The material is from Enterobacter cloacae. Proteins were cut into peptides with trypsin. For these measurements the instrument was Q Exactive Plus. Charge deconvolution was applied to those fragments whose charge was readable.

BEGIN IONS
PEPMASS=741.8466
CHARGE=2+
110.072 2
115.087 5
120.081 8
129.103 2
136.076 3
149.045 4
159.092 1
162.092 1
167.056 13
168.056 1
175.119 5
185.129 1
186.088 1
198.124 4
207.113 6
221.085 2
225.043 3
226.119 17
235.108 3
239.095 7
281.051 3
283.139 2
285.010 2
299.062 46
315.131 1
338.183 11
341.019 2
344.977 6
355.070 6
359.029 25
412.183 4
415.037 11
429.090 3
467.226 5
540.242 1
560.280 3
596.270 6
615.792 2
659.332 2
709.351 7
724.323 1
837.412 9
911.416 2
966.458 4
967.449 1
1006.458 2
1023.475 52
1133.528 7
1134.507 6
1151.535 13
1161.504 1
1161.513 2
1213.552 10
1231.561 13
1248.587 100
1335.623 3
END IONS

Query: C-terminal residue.
Arginine, i.e. R.

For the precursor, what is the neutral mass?
Neutral mass: 1481.679 Da; formula: (m/z − 1.00728) × 2.

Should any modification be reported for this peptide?
Negative.

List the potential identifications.
FSPQGEQLEEYR
Chance of being right: 0.99
Also possible: none found

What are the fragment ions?
1248.587 y10 | 1023.475 y8 | 226.119 int(PQ) | 1231.561 y10-NH3 | 1151.535 y9 | 338.183 y2 | 837.412 y6 | 120.081 F immonium | 709.351 y5 | 1133.528 y9-H2O | 207.113 a2 | 596.270 y4 | 1134.507 y9-NH3 | 175.119 y1 | 467.226 y3 | 966.458 y7 | 198.124 int(PQ-CO) | 412.183 int(PQGE) | 1335.623 y11 | 235.108 b2 | 136.076 Y immonium | 283.139 int(PQG) | 1006.458 y8-NH3 | 615.792 y10-H2O++ | 540.242 int(PQGEQ) | 186.088 int(QG) | 315.131 int(QGE)